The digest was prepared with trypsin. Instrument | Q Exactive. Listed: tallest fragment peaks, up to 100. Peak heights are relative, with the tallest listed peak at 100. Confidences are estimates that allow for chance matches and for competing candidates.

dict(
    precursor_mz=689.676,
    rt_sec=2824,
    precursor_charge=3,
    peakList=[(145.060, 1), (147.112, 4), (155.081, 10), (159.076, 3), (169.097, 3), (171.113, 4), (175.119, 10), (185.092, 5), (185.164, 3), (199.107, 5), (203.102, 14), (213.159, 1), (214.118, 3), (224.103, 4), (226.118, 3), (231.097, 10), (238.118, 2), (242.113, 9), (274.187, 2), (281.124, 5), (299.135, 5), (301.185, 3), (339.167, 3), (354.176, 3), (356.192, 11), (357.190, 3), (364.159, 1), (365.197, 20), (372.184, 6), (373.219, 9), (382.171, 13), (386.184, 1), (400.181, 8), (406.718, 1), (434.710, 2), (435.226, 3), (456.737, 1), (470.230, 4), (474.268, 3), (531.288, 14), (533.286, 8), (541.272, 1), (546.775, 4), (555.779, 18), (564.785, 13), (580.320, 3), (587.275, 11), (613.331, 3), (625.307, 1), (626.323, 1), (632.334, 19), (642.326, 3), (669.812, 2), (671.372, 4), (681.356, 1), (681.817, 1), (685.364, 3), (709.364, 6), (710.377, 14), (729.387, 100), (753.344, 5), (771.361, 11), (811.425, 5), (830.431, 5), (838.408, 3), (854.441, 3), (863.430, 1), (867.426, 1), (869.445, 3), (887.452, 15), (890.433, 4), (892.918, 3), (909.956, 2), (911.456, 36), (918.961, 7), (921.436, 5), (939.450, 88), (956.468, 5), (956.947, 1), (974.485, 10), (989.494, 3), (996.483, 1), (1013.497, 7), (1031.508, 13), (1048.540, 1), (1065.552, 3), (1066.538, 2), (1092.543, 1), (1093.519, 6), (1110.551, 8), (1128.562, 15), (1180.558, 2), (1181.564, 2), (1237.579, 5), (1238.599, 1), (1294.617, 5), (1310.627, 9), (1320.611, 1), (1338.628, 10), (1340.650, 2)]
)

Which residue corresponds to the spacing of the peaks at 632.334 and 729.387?
The match is proline (P): gap 97.053, residue mass 97.053.

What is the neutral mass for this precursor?
First m/z − 1.00728, then × 3: 2066.006 Da.

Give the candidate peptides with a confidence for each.
* TEEARPSPAPGSGTPTGTPTR 99%

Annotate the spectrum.
145.060 [internal-GS], 155.081 [internal-PG], 159.076 [internal-GT], 169.097 [internal-PA], 171.113 [internal-TP-CO], 175.119 [y1], 185.092 [internal-PS], 199.107 [internal-TP], 203.102 [a2], 224.103 [internal-PGS-H2O], 226.118 [internal-APG], 231.097 [b2], 242.113 [internal-PGS], 299.135 [internal-PGSG], 356.192 [y3-NH3], 357.190 [internal-EAR], 365.197 [y7(2+)], 373.219 [y3], 386.184 [b7(2+)], 400.181 [internal-PGSGT], 406.718 [y8-H2O(2+)], 434.710 [b8(2+)], 435.226 [y9-H2O(2+)], 470.230 [b9(2+)], 474.268 [y4], 531.288 [y5], 555.779 [y12-H2O(2+)], 564.785 [y12(2+)], 587.275 [b5], 632.334 [y6], 669.812 [b14(2+)], 729.387 [y7], 753.344 [b7-H2O], 771.361 [b7], 830.431 [y8], 854.441 [y18(2+)], 869.445 [y9-H2O], 887.452 [y9], 909.956 [y19-H2O(2+)], 911.456 [a9], 918.961 [y19(2+)], 921.436 [b9-H2O], 939.450 [b9], 956.468 [y10-H2O], 974.485 [y10], 1013.497 [y11-H2O], 1031.508 [y11], 1093.519 [b11], 1110.551 [y12-H2O], 1128.562 [y12], 1180.558 [b12], 1181.564 [b12+i], 1237.579 [b13], 1310.627 [a14], 1320.611 [b14-H2O], 1338.628 [b14]

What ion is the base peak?
The peak at m/z 729.387 belongs to y7, i.e. the last 7 residues (PTGTPTR), charge 1+.

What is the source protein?
Septin-1 (TBC1D10B, F6SZC3, Macaca mulatta), residues 632 to 652 (not unique: other genes encoding it, 1).

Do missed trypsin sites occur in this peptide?
Count: 0.

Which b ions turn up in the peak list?
b2, b5, b7, b8, b9, b11, b12, b13 and b14.